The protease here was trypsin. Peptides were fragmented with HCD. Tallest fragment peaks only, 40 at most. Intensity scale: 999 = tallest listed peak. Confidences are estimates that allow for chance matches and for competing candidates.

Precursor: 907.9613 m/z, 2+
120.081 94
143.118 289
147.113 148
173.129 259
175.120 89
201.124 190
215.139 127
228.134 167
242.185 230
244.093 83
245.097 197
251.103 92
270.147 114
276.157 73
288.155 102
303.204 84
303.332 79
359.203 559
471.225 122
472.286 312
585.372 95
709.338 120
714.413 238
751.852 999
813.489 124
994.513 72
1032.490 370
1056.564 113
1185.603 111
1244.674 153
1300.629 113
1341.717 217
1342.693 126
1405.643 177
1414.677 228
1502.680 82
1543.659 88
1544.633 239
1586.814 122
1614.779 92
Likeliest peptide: SISLNDENEVEILPSR (high, 99%)
Molecular formula: C76H127N21O30
Matched intensity: 38%
Bond coverage: 12 of 15
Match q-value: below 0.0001
Observed mass: 1813.908 Da
Fragment annotation: y1 = 175.120 | y3 = 359.203 | y4 = 472.286 | y5 = 585.372 | y6 = 714.413 | y7 = 813.489 | y9 = 1056.564 | y10 = 1185.603 | y11 = 1300.629 | y12 = 1414.677 | y14 = 1614.779 | b2 = 201.124 | b3 = 288.155 | b3-H2O = 270.147 | a2 = 173.129